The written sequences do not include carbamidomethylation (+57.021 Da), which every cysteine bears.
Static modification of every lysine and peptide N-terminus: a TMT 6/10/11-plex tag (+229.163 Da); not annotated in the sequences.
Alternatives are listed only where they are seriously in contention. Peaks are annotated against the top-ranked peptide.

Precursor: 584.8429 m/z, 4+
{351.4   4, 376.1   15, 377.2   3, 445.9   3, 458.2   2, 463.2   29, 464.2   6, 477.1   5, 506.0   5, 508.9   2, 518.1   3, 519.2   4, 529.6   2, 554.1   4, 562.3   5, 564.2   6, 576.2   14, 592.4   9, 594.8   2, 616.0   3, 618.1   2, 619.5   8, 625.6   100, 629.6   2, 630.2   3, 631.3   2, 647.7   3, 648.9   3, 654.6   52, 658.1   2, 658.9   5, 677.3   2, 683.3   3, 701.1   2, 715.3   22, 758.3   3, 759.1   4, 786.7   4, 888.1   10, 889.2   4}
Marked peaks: {"376.1": "y1", "463.2": "y2", "562.3": "y3", "677.3": "y4", "715.3": "b10(2+)", "888.1": "b14(2+)", "377.2": "y1 M+1", "464.2": "y2 M+1"}
Leading candidate: KADIGIAMGISGSDVSK - very strong
Formula: C93[13C]12H181N22[15N]3O31S; Precursor error: +1.5 ppm; Explained intensity: 25%; Measured neutral mass: 2335.342 Da; Residues the ladder does not order: K1-I10, S11-S13

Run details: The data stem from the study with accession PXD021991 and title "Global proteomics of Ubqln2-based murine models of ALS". Species in the dataset: Homo sapiens and Mus musculus. Conditions of this sample: material: hippocampus; tmt channels: Ubqln2 knockout and wild type littermates mixed; method: TMT10-plex SPS-MS3, Orbitrap Fusion; fraction: 4. Digestion was done with trypsin. Fragment ions were generated by CID. Fragment m/z values are accurate only to about 0.5.